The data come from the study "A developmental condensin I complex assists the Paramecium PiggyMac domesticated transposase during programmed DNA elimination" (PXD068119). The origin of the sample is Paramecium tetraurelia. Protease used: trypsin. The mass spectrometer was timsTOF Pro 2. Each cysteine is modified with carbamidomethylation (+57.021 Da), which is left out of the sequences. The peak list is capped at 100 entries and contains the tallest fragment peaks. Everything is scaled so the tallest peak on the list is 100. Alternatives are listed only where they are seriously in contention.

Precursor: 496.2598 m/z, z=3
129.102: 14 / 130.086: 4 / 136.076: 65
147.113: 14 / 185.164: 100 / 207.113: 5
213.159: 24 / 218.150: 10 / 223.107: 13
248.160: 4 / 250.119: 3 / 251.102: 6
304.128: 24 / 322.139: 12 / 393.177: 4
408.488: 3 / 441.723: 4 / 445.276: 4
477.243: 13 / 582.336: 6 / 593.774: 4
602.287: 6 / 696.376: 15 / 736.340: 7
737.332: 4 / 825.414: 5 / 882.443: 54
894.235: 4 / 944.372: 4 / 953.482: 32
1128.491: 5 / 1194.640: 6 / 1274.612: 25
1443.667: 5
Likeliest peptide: VIASYAGENHNLAK (confidence 99%)
Modified residues: none; Formula: C65H103N19O21; Calculated mass: 1485.7576 Da; Precursor error: -0.0 ppm; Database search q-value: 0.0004; Order not shown by the fragments: V1-I2, S4-Y5, N11-L12
Peaks accounted for: 185.16 a2, 136.08 immonium Y, 882.44 y8, 953.48 y9, 1274.61 y12, 304.13 internal ASY-18, 213.16 b2, 696.38 y6, 129.10 y1-18, 147.11 y1, 223.11 internal SY-28, 477.24 y9^2+, 322.14 internal ASY, 218.15 y2, 602.29 y11^2+, 251.10 internal SY, 582.34 y5, 825.41 y7, 445.28 y4, 441.72 y8^2+, 130.09 y1-17, 393.18 internal ASYA, 593.77 y11-17^2+